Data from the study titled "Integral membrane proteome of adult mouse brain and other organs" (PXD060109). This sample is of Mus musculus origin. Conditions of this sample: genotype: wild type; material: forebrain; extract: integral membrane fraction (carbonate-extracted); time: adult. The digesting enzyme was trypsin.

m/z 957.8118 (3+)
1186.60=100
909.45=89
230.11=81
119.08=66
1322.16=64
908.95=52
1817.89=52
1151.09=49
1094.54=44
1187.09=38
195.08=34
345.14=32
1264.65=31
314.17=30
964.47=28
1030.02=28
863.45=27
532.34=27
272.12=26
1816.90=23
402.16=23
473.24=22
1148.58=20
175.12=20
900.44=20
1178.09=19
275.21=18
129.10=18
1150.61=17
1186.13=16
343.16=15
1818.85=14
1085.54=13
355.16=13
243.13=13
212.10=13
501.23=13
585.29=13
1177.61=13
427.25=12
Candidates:
  TQDGVALEIQPLNSQEGLDSEDKEKK (0.90)
Mods: none
Mass error: -0.3 ppm
Cleavages seen: 9 of 25
Taxon: Mus musculus
Order taken from the database: T1-Q2, A6-Q10, P11-E16, G17-D19, S20-D22, K23-E24
Fragment matches:
y16++ iso1	909.45
b2	230.11
y16++	908.95
b3	345.14
int ALE	314.17
y17-NH3++	964.47
y7	863.45
y4	532.34
int DGV	272.12
y16	1816.90
b4	402.16
a5	473.24
y10	1148.58
y16-NH3++	900.44
y2	275.21
y1-H2O	129.10
int DGVA	343.16
y19-NH3++	1085.54
b2-H2O	212.10
b5	501.23
int ALEI	427.25